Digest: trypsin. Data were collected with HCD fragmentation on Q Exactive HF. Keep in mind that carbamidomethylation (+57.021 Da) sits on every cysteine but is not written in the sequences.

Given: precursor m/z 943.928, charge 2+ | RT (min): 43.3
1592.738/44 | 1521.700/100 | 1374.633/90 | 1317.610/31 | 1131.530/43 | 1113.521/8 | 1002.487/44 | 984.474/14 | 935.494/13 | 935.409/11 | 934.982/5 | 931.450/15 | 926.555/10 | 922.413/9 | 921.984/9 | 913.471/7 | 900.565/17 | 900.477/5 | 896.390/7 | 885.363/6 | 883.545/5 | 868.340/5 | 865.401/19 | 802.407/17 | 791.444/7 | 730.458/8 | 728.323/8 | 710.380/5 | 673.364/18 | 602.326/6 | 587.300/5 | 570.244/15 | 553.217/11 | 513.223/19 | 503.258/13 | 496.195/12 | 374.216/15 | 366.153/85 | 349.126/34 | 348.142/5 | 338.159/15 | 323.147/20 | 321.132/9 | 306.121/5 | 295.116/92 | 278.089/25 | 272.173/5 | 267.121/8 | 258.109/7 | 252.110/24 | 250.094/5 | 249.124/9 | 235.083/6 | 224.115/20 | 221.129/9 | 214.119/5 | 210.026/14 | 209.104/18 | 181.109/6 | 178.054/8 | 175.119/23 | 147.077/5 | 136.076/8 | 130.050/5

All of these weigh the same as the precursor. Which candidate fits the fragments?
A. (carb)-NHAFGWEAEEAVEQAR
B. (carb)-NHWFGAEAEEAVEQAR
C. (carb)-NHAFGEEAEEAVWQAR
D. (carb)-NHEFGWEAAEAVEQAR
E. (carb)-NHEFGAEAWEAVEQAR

A fits best. Per candidate, the matched b and y ions number 19 for A, 13 for B, 11 for C, 9 for D and 9 for E.

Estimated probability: 90%
Annotated peaks: 175.119 -> y1 | 181.109 -> internal HA-28 | 209.104 -> internal HA | 258.109 -> internal EQ | 267.121 -> a2 | 278.089 -> b2-17 | 295.116 -> b2 | 338.159 -> a3 | 348.142 -> b3-18 | 349.126 -> b3-17 | 366.153 -> b3 | 374.216 -> y3 | 496.195 -> b4-17 | 503.258 -> y4 | 513.223 -> b4 | 553.217 -> b5-17 | 570.244 -> b5 | 602.326 -> y5 | 673.364 -> y6 | 802.407 -> y7 | 865.401 -> y15(2+) | 868.340 -> b7-17 | 885.363 -> b7 | 931.450 -> y8 | 935.409 -> prec-17(2+) | 984.474 -> y9-18 | 1002.487 -> y9 | 1113.521 -> y10-18 | 1131.530 -> y10 | 1317.610 -> y11 | 1374.633 -> y12 | 1521.700 -> y13 | 1592.738 -> y14